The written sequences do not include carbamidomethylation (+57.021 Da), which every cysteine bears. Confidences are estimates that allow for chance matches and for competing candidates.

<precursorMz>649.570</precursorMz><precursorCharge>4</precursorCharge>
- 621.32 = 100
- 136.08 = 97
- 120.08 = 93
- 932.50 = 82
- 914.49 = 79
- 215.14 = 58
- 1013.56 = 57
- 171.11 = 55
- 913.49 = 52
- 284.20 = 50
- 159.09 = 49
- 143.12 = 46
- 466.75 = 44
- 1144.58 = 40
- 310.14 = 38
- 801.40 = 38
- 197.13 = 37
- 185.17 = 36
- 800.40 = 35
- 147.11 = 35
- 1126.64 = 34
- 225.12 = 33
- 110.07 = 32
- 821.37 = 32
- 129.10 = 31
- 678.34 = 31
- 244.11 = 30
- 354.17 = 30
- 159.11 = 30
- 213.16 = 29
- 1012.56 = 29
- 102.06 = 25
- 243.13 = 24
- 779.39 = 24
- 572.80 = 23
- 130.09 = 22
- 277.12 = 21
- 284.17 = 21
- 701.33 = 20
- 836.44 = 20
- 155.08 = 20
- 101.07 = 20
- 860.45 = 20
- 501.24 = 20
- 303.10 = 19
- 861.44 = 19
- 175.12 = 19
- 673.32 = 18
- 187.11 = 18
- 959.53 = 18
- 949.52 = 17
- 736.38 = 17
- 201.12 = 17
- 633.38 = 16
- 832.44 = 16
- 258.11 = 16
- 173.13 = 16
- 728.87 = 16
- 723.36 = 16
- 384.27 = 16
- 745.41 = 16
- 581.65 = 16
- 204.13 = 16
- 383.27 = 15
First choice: ELEFLGWYTTGGPPDPSDIHVHK
Confidence in the match: 0.90
Modified residues: none | Formula: C120H171N29O36 | Calculated mass: 2594.2442 Da | Bonds covered: 10 of 22 | Protein match: COP9 signalosome complex subunit 6 (COPS6, Q7L5N1) | Organism: Homo sapiens | Residues whose order the peaks leave open: E1-L2, E3-Y8, P14-D15, P16-D18, I19-V21
Peak identities:
y11²⁺	621.32
Imm-Y	136.08
Imm-F	120.08
y8	932.50
y8-H2O	914.49
a2	215.14
internal LG	171.11
Imm-W	159.09
internal LG-CO	143.12
y8²⁺	466.75
y10	1144.58
internal PPD	310.14
y1	147.11
b2-H2O	225.12
Imm-H	110.07
y1-H2O	129.10
y13²⁺	678.34
internal GW	244.11
b3-H2O	354.17
a1	102.06
b2	243.13
y15²⁺	779.39
y10²⁺	572.80
y1-NH3	130.09
internal EF	277.12
y2	284.17
internal GP	155.08
b4-H2O	501.24
y5	633.38
y14²⁺	728.87

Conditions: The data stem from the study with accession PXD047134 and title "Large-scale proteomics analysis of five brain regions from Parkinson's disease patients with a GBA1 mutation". The specimen is from Homo sapiens. Non-targeted proteomics of post-mortem brain tissue from Parkinson's disease patients with a GBA1 mutation, idiopathic Parkinson's disease patients and matched controls. The study asks how protein levels and pathways differ between these groups across five brain regions. Conditions of this sample: material: brain tissue; clinical group: idiopathic Parkinson's disease. The digesting enzyme was trypsin. Instrument: Q Exactive HF (fragmentation by HCD).